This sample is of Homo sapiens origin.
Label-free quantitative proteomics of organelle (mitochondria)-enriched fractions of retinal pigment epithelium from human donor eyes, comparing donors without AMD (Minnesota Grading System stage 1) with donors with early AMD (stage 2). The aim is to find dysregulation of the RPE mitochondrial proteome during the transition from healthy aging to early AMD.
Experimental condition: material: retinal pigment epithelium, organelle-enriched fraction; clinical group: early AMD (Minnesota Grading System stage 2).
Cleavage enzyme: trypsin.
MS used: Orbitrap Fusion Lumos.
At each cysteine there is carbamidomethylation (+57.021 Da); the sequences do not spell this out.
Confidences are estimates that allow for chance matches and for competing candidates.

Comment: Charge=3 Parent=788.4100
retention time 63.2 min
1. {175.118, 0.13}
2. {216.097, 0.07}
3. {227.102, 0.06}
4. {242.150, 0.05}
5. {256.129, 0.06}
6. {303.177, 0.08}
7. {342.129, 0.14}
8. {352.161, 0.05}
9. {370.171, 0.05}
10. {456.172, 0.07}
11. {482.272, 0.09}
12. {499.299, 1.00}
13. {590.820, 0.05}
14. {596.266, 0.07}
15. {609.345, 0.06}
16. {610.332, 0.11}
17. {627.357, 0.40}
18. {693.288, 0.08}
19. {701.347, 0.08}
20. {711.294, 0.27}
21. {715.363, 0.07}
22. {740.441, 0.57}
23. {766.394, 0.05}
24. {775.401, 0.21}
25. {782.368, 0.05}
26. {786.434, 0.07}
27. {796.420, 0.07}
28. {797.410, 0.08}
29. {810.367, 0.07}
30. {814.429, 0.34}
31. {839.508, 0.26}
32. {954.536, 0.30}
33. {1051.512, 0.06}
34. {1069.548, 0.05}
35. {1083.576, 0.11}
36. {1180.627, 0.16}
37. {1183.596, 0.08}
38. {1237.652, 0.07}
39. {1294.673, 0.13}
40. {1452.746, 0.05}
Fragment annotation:
499.299,y4
740.441,y6
627.357,y5
814.429,b7
954.536,y8
839.508,y7
775.401,y15^2+
1180.627,y10
342.129,int(PED)
175.118,y1
1294.673,y12
1083.576,y9
610.332,y5-NH3
482.272,y4-NH3
701.347,b6
1183.596,b12
303.177,y2
797.410,b7-NH3
786.434,a7
796.420,b7-H2O
1237.652,y11
216.097,int(SQ)
227.102,int(PE)
256.129,int(PGT)
370.171,int(PGTGG)
1069.548,b10
766.394,y15-H2O^2+
242.150,int(QL)
1452.746,y14
590.820,y10^2+
Leading candidate: VKEESQLPGTGGPEDVLQPVQR (very strong, 99%)
Molecular formula: C101H167N29O36 | Calculated mass: 2362.2129 Da | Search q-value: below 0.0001 | Protein match: A-kinase anchor protein 12 (AKAP12, Q02952) | Residues: 1050-1071 | Precursor neutral mass: 2362.208 Da | Order taken from the database: V1-Q6, G9-T10, P19-V20